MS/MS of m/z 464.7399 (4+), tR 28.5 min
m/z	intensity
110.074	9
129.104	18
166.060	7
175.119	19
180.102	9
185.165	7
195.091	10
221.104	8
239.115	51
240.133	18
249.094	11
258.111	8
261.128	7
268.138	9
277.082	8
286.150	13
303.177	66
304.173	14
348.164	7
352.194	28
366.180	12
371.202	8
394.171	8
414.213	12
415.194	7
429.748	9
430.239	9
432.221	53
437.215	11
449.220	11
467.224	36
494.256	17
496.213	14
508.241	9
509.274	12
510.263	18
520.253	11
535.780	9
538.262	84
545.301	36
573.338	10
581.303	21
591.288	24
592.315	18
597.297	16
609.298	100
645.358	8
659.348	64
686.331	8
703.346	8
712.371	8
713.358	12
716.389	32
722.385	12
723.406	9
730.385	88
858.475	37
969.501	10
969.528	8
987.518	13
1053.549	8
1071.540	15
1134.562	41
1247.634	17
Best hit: THLDAALM(ox)EKANLEQR
Chance of being right: 98%
PTMs: oxidation on M8
Theoretical neutral mass: 1854.9258 Da
Precursor mass error: +2.5 ppm
Share of listed intensity explained: 74%
Backbone bonds with an ion: 14 of 15
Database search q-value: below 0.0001
Residues the ladder does not order: T1-H2
Peaks accounted for: {"110.074": "H immonium", "175.119": "y1", "221.104": "b2-H2O", "239.115": "b2", "261.128": "internal LM(ox)", "286.150": "y2-NH3", "303.177": "y2", "352.194": "b3", "366.180": "internal HLD", "414.213": "y3-H2O", "415.194": "y3-NH3", "429.748": "y7++", "432.221": "y3", "437.215": "internal HLDA", "449.220": "b4-H2O", "467.224": "b4", "494.256": "y8++", "510.263": "a5", "520.253": "b5-H2O", "538.262": "b5", "545.301": "y4", "581.303": "a6", "591.288": "b6-H2O", "609.298": "b6", "659.348": "y5", "712.371": "y6-H2O", "713.358": "y6-NH3", "722.385": "b7", "730.385": "y6", "858.475": "y7", "969.501": "y8-H2O", "987.518": "y8", "1134.562": "y9", "1247.634": "y10"}

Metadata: The sample comes from Cyprinus carpio. Mucus solubilized in urea/thiourea/CHAPS lysis buffer, sonicated; 1D SDS-PAGE, silver staining, in-gel trypsin digestion; nano-LC on a 25 cm PepMap C18 column, TripleTOF 5600+ with IDA library runs and SWATH quantification. Digestion was done with trypsin. What were the spectra measured on? TripleTOF 5600.